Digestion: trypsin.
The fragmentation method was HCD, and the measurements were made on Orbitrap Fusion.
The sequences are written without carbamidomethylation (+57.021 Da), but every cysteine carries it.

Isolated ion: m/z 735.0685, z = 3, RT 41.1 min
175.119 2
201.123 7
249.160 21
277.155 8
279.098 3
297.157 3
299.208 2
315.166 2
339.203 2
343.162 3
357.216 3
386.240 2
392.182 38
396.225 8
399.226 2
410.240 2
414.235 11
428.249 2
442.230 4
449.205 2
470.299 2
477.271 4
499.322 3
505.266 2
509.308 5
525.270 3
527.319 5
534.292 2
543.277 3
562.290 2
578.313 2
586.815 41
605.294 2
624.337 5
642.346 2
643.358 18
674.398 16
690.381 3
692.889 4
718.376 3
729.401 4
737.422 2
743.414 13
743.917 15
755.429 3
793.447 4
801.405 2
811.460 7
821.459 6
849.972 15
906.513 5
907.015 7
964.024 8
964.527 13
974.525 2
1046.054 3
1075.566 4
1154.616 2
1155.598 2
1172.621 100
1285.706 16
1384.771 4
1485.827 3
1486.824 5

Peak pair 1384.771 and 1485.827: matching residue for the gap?
Subtraction gives 101.056, which matches the residue mass of threonine (T) (101.048).

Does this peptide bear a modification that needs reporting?
None.

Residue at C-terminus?
It is arginine (R).

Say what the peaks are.
175.119 y1 | 201.123 VT internal | 249.160 a2 | 277.155 b2 | 279.098 YD internal | 315.166 GGVT internal | 343.162 DLGG internal | 357.216 GVTV internal | 392.182 b3 | 449.205 YDLG internal | 477.271 a4 | 505.266 b4 | 534.292 a5 | 562.290 b5 | 586.815 y10(2+) | 643.358 y11(2+) | 674.398 y6 | 690.381 a7 | 692.889 y12(2+) | 718.376 b7 | 729.401 precursor-NH3(3+) | 743.414 y13(2+) | 743.917 y13(2+) isotope | 811.460 y7 | 821.459 y15(2+) | 849.972 y16(2+) | 906.513 y17(2+) | 907.015 y17(2+) isotope | 964.024 y18(2+) | 964.527 y18(2+) isotope | 974.525 y8 | 1075.566 y9 | 1154.616 y10-H2O | 1155.598 y10-NH3 | 1172.621 y10 | 1285.706 y11 | 1384.771 y12 | 1485.827 y13 | 1486.824 y13 isotope

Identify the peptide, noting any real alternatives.
LYDLGGVTVIPTYHPAFALR
Confidence in the match: 0.99
Close rivals: none

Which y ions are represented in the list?
y1, y6, y7, y8, y9, y10, y11, y12, y13, y15, y16, y17 and y18.

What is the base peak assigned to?
It is y10 at m/z 1172.621: the last 10 residues (PTYHPAFALR), charge 1+.

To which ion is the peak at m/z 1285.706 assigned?
The peak at m/z 1285.706 is assigned to y11, which represents the last 11 residues (IPTYHPAFALR), charge 1+.

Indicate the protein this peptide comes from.
Type-4 uracil-DNA glycosylase (FEAC_04930, A0A0D8FX12), residues 144 to 163.